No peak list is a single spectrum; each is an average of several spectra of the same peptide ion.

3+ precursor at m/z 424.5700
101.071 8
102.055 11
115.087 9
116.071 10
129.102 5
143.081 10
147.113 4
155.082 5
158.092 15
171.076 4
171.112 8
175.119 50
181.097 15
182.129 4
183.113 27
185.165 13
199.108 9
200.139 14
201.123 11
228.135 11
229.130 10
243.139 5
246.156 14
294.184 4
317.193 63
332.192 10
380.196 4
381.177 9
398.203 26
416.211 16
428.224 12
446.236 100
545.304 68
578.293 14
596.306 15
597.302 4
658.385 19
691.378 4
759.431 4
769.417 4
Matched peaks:
- y1, 175.12
- y2, 246.16
- y3, 317.19
- y4, 446.24
- y5, 545.30
- y6, 658.39
- y7, 759.43
- b2, 228.14
- b4, 416.21
- y1-NH3, 158.09
- y2-NH3, 229.13
- y4-H2O, 428.22
- b4-H2O, 398.20
- b6-H2O, 596.31
- a1, 101.07
- a2, 200.14
- internal AA-CO, 115.09
- internal AA, 143.08
- internal TP-CO, 171.11
- internal TP-H2O, 181.10
- internal TP, 199.11
- immonium E, 102.06
- b6-H2O M+1, 597.30
Rank 1: QVSTPTLVEAAR
Chance of being right: 0.99
Mods: none
Molecular formula: C54H94N16O19
Calculated monoisotopic mass: 1270.6881 Da
Cleavages seen: 9 of 11
Species: Mus musculus

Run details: The material is from Mus musculus. Peptides were fragmented with HCD.